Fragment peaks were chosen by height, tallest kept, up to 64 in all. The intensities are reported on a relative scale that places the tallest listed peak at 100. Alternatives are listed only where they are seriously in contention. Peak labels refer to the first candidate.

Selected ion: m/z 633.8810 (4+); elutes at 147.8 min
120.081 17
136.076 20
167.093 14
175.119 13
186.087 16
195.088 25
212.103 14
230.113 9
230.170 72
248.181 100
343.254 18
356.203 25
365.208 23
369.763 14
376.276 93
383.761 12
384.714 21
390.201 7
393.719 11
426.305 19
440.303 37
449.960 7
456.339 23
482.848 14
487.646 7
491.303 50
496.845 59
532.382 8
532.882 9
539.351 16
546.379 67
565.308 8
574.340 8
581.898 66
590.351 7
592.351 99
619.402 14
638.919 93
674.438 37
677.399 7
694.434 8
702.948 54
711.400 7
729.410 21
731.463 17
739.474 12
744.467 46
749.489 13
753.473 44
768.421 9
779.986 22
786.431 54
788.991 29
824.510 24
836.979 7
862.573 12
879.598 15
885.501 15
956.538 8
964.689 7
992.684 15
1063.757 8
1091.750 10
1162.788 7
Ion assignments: 376.276 -> y1 | 491.303 -> y2 | 592.351 -> y3 | 729.410 -> y4 | 365.208 -> y4(2+) | 786.431 -> y5 | 393.719 -> y5(2+) | 885.501 -> y6 | 956.538 -> y7 | 383.761 -> b5(2+) | 879.598 -> b6 | 440.303 -> b6(2+) | 992.684 -> b7 | 496.845 -> b7(2+) | 1091.750 -> b8 | 546.379 -> b8(2+) | 1162.788 -> b9 | 581.898 -> b9(2+) | 638.919 -> b10(2+) | 674.438 -> b11(2+) | 702.948 -> b12(2+) | 753.473 -> b13(2+) | 788.991 -> b14(2+) | 824.510 -> b15(2+) | 574.340 -> y3-18 | 711.400 -> y4-18 | 356.203 -> y4-18(2+) | 768.421 -> y5-18 | 384.714 -> y5-18(2+) | 539.351 -> b3-17 | 749.489 -> b5-17 | 862.573 -> b6-17 | 694.434 -> b12-17(2+) | 744.467 -> b13-18(2+) | 779.986 -> b14-18(2+) | 964.689 -> a7 | 1063.757 -> a8 | 167.093 -> int GH-28 | 186.087 -> int AN | 195.088 -> int GH | 212.103 -> int AGT-18 | 230.113 -> int AGT | 230.170 -> cleaved tag
Leading candidate: (tmt)-GRLPLLLVANAGTAAVGHTDK(tmt) (prob. 0.99)
Formula: C107[13C]8H196N30[15N]2O31; Error: -0.2 ppm; Explained intensity: 79%; Bonds covered: 16 of 20; Residues whose order the peaks leave open: G1-L5

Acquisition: Species sampled: Homo sapiens. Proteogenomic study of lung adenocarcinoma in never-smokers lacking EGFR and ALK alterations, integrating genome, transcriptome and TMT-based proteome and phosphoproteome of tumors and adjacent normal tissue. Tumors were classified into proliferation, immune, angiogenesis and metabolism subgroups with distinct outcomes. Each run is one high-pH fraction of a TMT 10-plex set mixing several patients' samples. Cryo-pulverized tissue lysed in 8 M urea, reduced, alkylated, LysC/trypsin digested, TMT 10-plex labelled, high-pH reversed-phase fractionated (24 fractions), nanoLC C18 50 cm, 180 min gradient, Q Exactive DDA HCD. Conditions of this sample: material: lung tissue; clinical group: never-smoker lung adenocarcinoma without EGFR or ALK alteration; extract: tryptic peptides, high-pH reversed-phase fraction, global proteome; fraction: 1. Digestion enzyme: trypsin. Acquisition details: instrument Q Exactive, fragmentation HCD.